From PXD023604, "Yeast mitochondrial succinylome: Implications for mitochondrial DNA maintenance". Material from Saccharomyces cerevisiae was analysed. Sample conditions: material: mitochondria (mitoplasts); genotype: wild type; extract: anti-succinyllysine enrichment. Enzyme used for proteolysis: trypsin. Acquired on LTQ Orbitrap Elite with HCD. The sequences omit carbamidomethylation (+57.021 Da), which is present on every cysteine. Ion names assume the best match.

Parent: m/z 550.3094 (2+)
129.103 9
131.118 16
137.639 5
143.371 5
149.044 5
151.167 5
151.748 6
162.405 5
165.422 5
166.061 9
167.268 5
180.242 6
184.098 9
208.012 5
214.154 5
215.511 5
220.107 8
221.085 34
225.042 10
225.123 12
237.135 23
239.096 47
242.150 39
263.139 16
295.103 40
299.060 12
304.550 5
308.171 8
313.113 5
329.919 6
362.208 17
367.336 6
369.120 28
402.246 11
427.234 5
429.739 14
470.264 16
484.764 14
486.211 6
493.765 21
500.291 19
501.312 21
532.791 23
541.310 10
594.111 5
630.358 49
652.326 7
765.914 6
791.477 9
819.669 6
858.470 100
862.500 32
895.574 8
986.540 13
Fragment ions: y3+ +NLR at 402.246, y4+ +V at 501.312, y5+ +E at 630.358, y6+ +K(+100.02) at 858.470, y6++ at 429.739, y7+ +Q at 986.540, y7++ at 493.765, b2+ +LQ at 242.150, b3+ +K(+100.02) at 470.264, y7-H2O++ at 484.764, b2-NH3+ at 225.123, a2+ at 214.154, p-H2O++ at 541.310
Peptide call: LQK(+100.02)EVNLR
Certainty: 99%
Precursor error: +0.8 ppm
Bond coverage: 5 of 7
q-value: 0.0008
From protein: External NADH-ubiquinone oxidoreductase 2, mitochondrial (NDE2, Q07500)
Position in protein: 460-467
Protein's organism: Saccharomyces cerevisiae
Residues whose order the peaks leave open: N6-R8